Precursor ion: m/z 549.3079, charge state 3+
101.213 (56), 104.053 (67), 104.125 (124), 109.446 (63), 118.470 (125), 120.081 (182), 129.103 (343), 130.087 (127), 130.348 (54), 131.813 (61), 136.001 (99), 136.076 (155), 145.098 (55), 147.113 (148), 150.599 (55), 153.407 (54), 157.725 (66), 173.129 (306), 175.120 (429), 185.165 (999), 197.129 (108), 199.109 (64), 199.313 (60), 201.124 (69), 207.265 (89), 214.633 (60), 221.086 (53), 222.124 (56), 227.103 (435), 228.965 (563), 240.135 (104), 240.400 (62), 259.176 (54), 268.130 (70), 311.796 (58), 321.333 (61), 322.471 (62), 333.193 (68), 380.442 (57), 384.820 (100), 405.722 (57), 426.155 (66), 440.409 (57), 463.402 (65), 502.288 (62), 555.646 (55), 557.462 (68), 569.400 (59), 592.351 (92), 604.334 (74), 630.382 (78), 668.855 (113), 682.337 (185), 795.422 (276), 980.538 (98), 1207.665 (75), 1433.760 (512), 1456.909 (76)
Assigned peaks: y1 175.120, y6 682.337, y7 795.422, y9 980.538, y11 1207.665, y11^2 604.334, y12^2 668.855, y13 1433.760, a2 185.165, imm. M 104.053, imm. F 120.081
Top hit: VIPELNGKLTGMAFR, 99%
Molecular formula: C74H124N20O20S | Monoisotopic mass: 1644.9021 Da | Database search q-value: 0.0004 | Order not fixed by the main ion series: V1-I2, L5-N6, G7-K8, T10-F14

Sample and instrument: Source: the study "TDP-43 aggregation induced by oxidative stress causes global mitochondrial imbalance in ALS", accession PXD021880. Sample from Mus musculus. For digestion, trypsin was used. Data acquired on Q Exactive HF. Note that fragments of known charge are reported as if singly charged.